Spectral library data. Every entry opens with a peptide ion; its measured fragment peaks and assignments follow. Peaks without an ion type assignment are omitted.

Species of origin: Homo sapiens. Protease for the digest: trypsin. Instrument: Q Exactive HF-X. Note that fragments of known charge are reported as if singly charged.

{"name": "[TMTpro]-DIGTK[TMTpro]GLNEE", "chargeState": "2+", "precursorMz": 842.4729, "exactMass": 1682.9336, "mz": [305.214,420.242,505.329,533.326,590.348,663.399,673.383,691.398,993.557,1094.603,1123.699,1151.623,1180.720,1246.703,1264.710,1265.808,1293.804,1407.843,1508.892,1536.889,1683.943], "RelativeIntensity": [29,84,11,27,14,7,6,18,18,7,17,25,18,10,22,16,18,22,8,18,100], "label": ["intact tag","b1","a2","b2","b3","a4","b4-18","b4","y6","y7","b5","y8","b6","y9-18","y9","a7","b7","b8","a9","b9","prec"]}
Probability: 99%

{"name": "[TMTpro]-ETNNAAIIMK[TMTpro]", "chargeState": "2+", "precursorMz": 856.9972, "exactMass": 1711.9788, "mz": [216.098,305.214,371.168,401.178,406.262,434.257,451.321,507.311,535.306,582.361,621.354,649.348,695.445,735.397,763.391,806.436,808.529,817.405,834.429,847.992,877.469,879.568,887.455,888.437,905.466,950.604,990.555,1000.539,1001.524,1018.550,1064.646,1114.611,1131.635,1262.672,1279.734,1712.988], "RelativeIntensity": [2,26,3,3,12,39,52,5,12,49,3,18,49,9,35,11,21,4,58,3,9,19,3,10,100,10,8,2,8,63,4,5,33,10,3,42], "label": ["internal-TN","intact tag","internal-NNAA","internal-TNNA","a1","b1","y1","a2","b2","y2","a3","b3","y3","a4","b4","a5","y4","b5-17","b5","prec-18^2","a6","y5","b6-18","b6-17","b6","y6","a7","b7-18","b7-17","b7","y7","b8-17","b8","b9","y9","prec"]}
Probability: 99%

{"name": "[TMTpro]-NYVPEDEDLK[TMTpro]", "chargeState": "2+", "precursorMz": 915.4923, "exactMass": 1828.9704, "mz": [305.214,342.131,391.262,419.258,451.321,554.327,564.405,582.322,586.200,653.396,679.432,681.391,808.477,907.487,923.502,1022.516,1131.588,1149.598,1248.668,1266.583,1379.667,1411.724], "RelativeIntensity": [39,4,4,46,99,36,37,100,11,33,11,76,12,4,9,11,6,80,6,13,3,4], "label": ["intact tag","internal-PED","a1","b1","y1","a2","y2","b2","internal-PEDED","a3","y3","b3","y4","b5","y5","b6","y7-18","y7","y8","b8","b9","y9"]}
Probability: 99%

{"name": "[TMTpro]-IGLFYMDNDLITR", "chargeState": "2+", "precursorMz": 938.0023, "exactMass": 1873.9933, "mz": [112.087,120.081,136.076,158.092,175.119,215.139,230.077,259.140,276.166,305.214,318.181,343.161,345.104,372.224,389.251,390.303,418.299,475.320,476.145,485.309,502.335,560.409,588.405,600.335,617.362,707.478,714.377,731.405,735.473,846.430,870.543,898.536,977.471,1029.576,1140.536,1144.604,1287.604,1373.672,1400.689,1457.710,1874.999], "RelativeIntensity": [4,10,13,9,41,4,4,18,12,30,5,9,6,4,9,31,39,23,7,3,100,9,21,4,8,5,10,95,29,8,3,17,8,6,15,7,17,12,6,37,40], "label": ["immonium R-17","immonium F","immonium Y","y1-17","y1","internal-IT","internal-DN","y2-17","y2","intact tag","internal-GLF","internal-NDL","internal-DND","y3-17","y3","a1","b1","b2","internal-MDND","y4-17","y4","a3","b3","y5-17","y5","a4","y6-17","y6","b4","y7","a5","b5","y8","b6","y9","b7","y10","b9","y11","y12","prec"]}
Probability: 99%

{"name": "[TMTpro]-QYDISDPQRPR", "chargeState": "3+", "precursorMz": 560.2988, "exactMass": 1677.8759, "mz": [112.087,136.076,157.109,175.119,201.124,226.119,255.145,272.172,279.097,382.220,405.278,411.246,428.273,433.273,539.305,556.332,596.337,636.357,653.384,711.364,751.385,824.451,838.417,855.442,951.500,968.527,1026.506,1066.528,1229.591,1246.616,1678.883], "RelativeIntensity": [3,6,1,5,1,3,2,8,2,4,2,2,1,10,6,3,3,29,100,18,2,2,3,1,1,9,6,1,2,1,4], "label": ["immonium R-17","immonium Y","y1-18","y1","internal-IS","internal-PQ","y2-17","y2","internal-YD","internal-PQR","a1","y3-17","y3","b1","y4-17","y4","b2","y5-17","y5","b3","y6-17","b4","y7-17","y7","y8-17","y8","b6","y9-17","y10-17","y10","prec"]}
Probability: 99%